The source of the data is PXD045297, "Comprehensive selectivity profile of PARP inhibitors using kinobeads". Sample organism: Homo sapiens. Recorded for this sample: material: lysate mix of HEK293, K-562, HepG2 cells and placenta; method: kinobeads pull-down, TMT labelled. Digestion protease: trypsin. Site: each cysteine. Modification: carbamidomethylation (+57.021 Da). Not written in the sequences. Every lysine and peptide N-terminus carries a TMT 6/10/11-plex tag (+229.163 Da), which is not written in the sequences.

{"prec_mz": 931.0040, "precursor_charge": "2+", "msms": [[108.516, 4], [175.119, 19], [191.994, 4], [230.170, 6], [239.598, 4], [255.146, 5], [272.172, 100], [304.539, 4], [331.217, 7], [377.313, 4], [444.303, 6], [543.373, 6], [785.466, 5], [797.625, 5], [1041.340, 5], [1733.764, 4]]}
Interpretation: TIVNQISYTPQDPR
Confidence in the match: probable, 90%
Modifications: only the fixed ones; Calculated mass: 1859.9944 Da; Intensity explained: 82%; Bonds covered: 6 of 13; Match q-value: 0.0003; Organism: Homo sapiens; Observed mass: 1859.993 Da
Peak labels: y1+ (175.119) | intact tag (230.170) | y2-NH3+ (255.146) | y2+ (272.172) | b1+ (331.217) | b2+ (444.303) | b3+ (543.373) | b5+ (785.466)